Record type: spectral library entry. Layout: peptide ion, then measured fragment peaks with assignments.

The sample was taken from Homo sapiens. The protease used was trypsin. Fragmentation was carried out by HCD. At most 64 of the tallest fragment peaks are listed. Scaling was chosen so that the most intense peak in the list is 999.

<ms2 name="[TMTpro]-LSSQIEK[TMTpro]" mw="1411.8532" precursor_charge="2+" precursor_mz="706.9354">
<x>110.0713 115.0505 120.0806 175.1188 179.1704 197.0559 215.0659 222.1574 227.7548 230.1710 232.1409 232.1779 233.1803 239.1142 276.2177 277.2218 297.2005 305.2149 308.0875 323.2265 343.1251 348.2591 376.2902 388.2903 390.3044 392.2484 418.2989 420.2437 433.2754 434.2588 445.2294 445.7290 450.3192 451.3211 471.1834 502.2716 505.3326 580.3611 581.3235 592.3648 598.3915 674.8959 689.4295 690.4146 692.4259 693.4476 720.4200 782.4432 799.4645 833.5052 890.4548 908.5348 962.5500 980.5653 995.5668 1108.6531 1183.6908 1240.7129 1250.7356 1251.7296 1252.7260 1255.7363 1256.7417 1257.7422</x>
<rel>366 92 153 148 81 82 123 72 84 473 107 115 197 66 76 114 119 443 72 70 90 113 77 184 161 224 339 140 76 93 76 199 75 999 92 70 133 240 69 103 194 112 67 116 93 114 312 75 185 277 89 123 192 78 250 85 77 81 98 347 410 227 264 381</rel>
<label>"" "" "" "" "" "" "" "" "" "" "" "" "" "" "" "" "" "intact tag" "" "" "" "" "" "" "a1" "" "b1" "" "" "" "" "" "" "y1" "" "" "b2" "y2" "" "b3" "" "" "" "" "a4" "y3" "b4" "" "" "b5" "" "y5" "b6" "" "y6" "" "" "" "" "" "" "" "" ""</label>
</ms2>
Match confidence: high